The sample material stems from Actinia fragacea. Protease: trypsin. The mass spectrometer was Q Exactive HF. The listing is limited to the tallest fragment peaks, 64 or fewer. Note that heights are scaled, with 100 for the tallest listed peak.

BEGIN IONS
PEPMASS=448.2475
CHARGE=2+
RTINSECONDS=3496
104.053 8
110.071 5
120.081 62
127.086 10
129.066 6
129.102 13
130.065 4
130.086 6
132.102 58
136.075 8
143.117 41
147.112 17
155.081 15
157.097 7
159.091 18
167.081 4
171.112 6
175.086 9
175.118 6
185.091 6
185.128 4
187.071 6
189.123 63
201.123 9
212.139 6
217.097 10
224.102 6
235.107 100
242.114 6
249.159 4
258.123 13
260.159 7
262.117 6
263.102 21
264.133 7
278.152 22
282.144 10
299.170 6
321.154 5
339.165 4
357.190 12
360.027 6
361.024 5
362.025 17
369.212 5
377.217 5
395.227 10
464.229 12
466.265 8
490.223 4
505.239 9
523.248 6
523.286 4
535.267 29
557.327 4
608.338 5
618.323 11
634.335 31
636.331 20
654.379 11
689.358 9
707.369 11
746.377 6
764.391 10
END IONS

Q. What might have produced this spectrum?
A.
  GPSPPSLAGL (confident)

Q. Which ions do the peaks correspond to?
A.
127.086 → a(2)
132.102 → y(1)
155.081 → b(2)
171.112 → y(2)-H2O
189.123 → y(2)
224.102 → b(3)-H2O
242.114 → b(3)
260.159 → y(3)
264.133 → int PSP-H2O
282.144 → int PSP
321.154 → b(4)-H2O
339.165 → b(4)
369.212 → int PSLA
395.227 → int PPSL
466.265 → int PPSLA
505.239 → b(6)-H2O
523.248 → b(6)
523.286 → int PPSLAG
557.327 → y(6)
608.338 → a(7)
618.323 → b(7)-H2O
636.331 → b(7)
654.379 → y(7)
689.358 → b(8)-H2O
707.369 → b(8)
746.377 → b(9)-H2O
764.391 → b(9)

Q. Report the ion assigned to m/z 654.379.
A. The peak at m/z 654.379 comes from y(7), that is, the last 7 residues (PPSLAGL), charge 1+.

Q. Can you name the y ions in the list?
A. y1, y2, y3, y6 and y7.

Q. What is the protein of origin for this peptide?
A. Copine-3 (LOC116306839, A0A6P8J029, Actinia tenebrosa), residues 526 to 535.

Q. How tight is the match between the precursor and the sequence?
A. Calculated m/z 448.2478 implies an error of -0.7 ppm.